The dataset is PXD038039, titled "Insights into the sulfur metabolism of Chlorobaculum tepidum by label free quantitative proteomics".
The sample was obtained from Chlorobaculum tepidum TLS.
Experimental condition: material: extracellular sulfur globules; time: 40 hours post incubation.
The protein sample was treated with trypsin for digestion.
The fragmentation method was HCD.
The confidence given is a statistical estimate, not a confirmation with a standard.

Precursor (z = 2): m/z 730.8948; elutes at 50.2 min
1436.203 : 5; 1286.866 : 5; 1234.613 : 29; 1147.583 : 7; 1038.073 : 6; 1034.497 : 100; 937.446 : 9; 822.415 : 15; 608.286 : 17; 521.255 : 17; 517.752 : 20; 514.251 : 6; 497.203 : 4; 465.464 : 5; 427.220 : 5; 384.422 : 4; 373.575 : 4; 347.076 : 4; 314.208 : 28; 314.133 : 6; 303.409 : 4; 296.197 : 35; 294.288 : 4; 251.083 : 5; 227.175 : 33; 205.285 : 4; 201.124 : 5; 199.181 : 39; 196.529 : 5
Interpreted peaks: a2 199.181; internal-LS 201.124; b2 227.175; b3-H2O 296.197; internal-PDT 314.133; b3 314.208; internal-LPDT 427.220; internal-PDTLS 514.251; y9²⁺ 517.752; y4 521.255; y5 608.286; y7 822.415; y8 937.446; y9 1034.497; y10 1147.583; y11 1234.613
Peptide call: LLSLPDTLSWGMK
Match confidence: firm
Modified residues: none
Elemental formula: C67H109N15O19S
Monoisotopic mass: 1459.7745 Da
Cleavages seen: 7 of 12
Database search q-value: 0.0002
Source protein: Putative arsenical pump-driving ATPase (CT1945, Q46366)
Protein's organism: Chlorobaculum tepidum